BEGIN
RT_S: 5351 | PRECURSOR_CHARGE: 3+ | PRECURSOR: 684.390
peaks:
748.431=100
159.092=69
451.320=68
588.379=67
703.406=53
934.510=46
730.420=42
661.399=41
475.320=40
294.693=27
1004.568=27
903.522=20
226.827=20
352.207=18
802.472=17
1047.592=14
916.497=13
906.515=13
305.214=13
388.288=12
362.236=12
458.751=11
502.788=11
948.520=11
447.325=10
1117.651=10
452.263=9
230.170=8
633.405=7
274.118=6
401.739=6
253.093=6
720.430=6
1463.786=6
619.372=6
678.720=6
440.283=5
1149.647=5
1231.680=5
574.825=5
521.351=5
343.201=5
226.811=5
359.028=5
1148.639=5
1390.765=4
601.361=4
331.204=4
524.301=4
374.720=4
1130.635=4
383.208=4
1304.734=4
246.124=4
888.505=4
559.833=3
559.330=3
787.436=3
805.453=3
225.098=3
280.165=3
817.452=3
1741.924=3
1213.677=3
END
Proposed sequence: (tmtpro)-GIWSWLTTVDHK(tmtpro)
Confidence in the match: 65%
Alternative assignments: (tmtpro)-GLWSWLTTVDHK(tmtpro) 35%
The sequence fits with Ile and with Leu.
Precursor neutral mass: 2050.148 Da
Peak assignments (best match):
- 159.092: imm W
- 225.098: internal DH-CO
- 246.124: internal WS-CO
- 253.093: internal DH
- 274.118: internal WS
- 294.693: y2^2
- 305.214: tag ion
- 343.201: y3-H2O^2
- 352.207: y3^2
- 362.236: b1
- 401.739: y4^2
- 447.325: a2
- 451.320: y1
- 452.263: y5^2
- 475.320: b2
- 502.788: y6^2
- 559.330: y7^2
- 559.833: y7^2 13C
- 588.379: y2
- 633.405: a3
- 661.399: b3
- 678.720: p-NH3^3
- 703.406: y3
- 730.420: b4-H2O
- 748.431: b4
- 802.472: y4
- 903.522: y5
- 906.515: a5
- 916.497: b5-H2O
- 934.510: b5
- 1004.568: y6
- 1047.592: b6
- 1117.651: y7
- 1130.635: b7-H2O
- 1148.639: b7
- 1149.647: b7 13C
- 1231.680: b8-H2O
- 1390.765: y9
- 1463.786: b10

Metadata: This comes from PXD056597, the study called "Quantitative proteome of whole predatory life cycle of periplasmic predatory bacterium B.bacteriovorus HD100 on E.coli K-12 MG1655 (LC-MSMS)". Sampled organism(s): Bdellovibrio bacteriovorus HD100. The sample: strain: HD100 and K-12 MG1655; material: cell pellet; genotype: wild type; medium: Ca/HEPES buffer. The peptides result from digestion with trypsin. Measured on Orbitrap Fusion Lumos.